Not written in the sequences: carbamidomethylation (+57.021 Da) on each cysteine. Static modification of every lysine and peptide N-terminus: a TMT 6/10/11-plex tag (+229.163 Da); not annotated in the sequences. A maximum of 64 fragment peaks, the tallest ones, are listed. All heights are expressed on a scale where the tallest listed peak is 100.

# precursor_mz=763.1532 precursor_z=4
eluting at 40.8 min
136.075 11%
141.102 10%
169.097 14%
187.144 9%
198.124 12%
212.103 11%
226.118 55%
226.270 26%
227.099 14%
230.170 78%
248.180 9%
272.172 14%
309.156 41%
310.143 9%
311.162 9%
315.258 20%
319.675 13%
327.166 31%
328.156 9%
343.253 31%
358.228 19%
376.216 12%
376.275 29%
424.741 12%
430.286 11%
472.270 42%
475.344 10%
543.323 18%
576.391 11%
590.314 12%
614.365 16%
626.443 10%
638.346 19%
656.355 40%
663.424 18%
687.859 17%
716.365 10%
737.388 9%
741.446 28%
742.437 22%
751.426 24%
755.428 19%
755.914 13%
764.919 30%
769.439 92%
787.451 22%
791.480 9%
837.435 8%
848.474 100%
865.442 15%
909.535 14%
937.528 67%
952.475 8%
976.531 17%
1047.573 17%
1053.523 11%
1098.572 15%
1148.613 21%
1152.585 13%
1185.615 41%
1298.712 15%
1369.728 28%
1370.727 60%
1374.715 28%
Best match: QNPSLPAPQTLAGGNPETAQPHAGTLPR
Match confidence: almost certain
Modifications: only the fixed ones
Chemical formula: C129[13C]4H214N39[15N]O42
Precursor error: -3.5 ppm
Bond coverage: 14 of 27
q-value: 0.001
Protein match: Rho GTPase-activating protein 17 (ARHGAP17, Q68EM7)
Residues: 769-796
Measured neutral mass: 3048.584 Da
Order not fixed by the main ion series: P3-S4, P6-A7, P8-N15, P16-E17, G24-L26, P27-R28
Peaks accounted for: 848.474 = y8, 769.439 = b5, 230.170 = intact tag, 937.528 = b7, 472.270 = b2, 309.156 = int(PQT-H2O), 656.355 = b4, 327.166 = int(PQT), 1374.715 = y13, 741.446 = a5, 751.426 = y7, 1148.613 = y11, 638.346 = b4-H2O, 358.228 = b1, 543.323 = y5, 1047.573 = y10, 976.531 = y9, 687.859 = y13++, 614.365 = y6, 909.535 = a7, 272.172 = y2, 376.216 = y7++, 424.741 = y8++

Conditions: organism=Homo sapiens. Conditions of this sample: strain: SaOS-2; material: osteosarcoma cells; tmt mix: MST4 overexpression and empty vector control, three replicates each. Enzyme used for proteolysis: trypsin. Fragmentation: HCD; instrument: Orbitrap Fusion.